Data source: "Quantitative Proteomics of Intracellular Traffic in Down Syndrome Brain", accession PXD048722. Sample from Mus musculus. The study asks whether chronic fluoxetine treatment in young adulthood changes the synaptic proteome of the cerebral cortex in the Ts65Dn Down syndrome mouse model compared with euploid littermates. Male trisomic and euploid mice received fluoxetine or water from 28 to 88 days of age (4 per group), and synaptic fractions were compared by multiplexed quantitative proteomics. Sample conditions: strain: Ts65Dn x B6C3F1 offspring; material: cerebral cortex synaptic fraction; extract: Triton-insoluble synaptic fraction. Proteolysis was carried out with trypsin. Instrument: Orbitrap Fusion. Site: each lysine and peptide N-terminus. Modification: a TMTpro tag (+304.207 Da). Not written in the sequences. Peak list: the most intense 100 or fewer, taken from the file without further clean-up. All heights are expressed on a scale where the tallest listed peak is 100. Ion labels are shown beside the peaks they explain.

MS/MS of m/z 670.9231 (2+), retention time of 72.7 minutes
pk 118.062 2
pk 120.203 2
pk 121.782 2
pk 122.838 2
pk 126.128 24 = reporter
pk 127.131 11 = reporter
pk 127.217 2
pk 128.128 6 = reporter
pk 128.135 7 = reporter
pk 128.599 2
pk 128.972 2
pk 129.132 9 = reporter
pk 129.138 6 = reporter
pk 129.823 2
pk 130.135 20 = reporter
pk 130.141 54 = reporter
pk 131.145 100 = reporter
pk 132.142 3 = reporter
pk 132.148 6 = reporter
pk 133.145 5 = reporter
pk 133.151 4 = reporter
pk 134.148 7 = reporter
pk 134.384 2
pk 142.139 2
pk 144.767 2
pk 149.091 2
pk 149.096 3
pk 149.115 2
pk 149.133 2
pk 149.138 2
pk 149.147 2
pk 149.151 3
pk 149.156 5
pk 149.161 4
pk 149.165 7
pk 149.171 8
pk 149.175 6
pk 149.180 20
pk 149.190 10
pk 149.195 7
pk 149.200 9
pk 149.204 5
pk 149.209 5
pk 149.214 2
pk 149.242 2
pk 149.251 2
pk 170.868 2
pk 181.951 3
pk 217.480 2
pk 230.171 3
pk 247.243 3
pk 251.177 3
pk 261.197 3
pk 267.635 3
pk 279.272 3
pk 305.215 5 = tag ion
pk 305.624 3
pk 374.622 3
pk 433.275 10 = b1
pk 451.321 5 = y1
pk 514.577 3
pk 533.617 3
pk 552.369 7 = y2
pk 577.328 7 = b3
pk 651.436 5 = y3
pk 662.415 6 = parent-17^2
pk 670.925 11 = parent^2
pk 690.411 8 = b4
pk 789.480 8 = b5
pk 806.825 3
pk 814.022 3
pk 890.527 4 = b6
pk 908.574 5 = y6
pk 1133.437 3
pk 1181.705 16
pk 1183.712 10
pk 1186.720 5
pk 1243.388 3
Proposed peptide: QSGIVTK
Confidence: fairly high, 90%
Mods: only the fixed ones
Matched intensity: 62%
Backbone bonds with an ion: 5 of 6
Taxon: Mus musculus
Order taken from the database: S2-G3